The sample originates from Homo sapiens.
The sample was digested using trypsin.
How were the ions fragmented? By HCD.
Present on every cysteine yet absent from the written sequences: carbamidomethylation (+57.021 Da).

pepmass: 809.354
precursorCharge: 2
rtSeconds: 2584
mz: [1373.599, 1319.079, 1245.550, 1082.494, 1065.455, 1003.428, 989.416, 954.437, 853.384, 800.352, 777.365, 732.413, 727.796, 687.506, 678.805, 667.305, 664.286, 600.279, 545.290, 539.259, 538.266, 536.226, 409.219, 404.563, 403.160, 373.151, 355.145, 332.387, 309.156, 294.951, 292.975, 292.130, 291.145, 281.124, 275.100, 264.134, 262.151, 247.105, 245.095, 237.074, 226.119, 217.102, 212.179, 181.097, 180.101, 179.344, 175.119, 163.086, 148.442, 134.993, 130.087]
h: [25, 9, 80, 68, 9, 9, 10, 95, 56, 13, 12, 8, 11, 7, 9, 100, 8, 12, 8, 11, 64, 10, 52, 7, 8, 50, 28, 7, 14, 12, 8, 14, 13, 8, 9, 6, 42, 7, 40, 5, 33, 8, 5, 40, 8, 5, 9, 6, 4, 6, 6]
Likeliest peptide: M[Oxidation]PQYQTWEEFSR (0.99)
Monoisotopic mass: 1616.6929 Da
Intensity explained: 81%
Source protein: Signal recognition particle 9 kDa protein (SRP9, P49458)
Protein positions: 1-12
Organism: Homo sapiens
Residues the ladder does not order: M1-P2
Assignments: 175.12: y1, 181.10: b2-CH4SO, 217.10: a2, 226.12: internal-PQ, 245.10: b2, 262.15: y2, 264.13: internal-QY-CO, 292.13: internal-QY, 309.16: b3-CH4SO, 355.15: b3-H2O, 373.15: b3, 409.22: y3, 536.23: b4, 538.27: y4, 600.28: b5-CH4SO, 664.29: b5, 667.31: y5, 678.81: y10-NH3++, 800.35: p-H2O++, 853.38: y6, 954.44: y7, 1065.46: y8-NH3, 1082.49: y8, 1245.55: y9, 1373.60: y10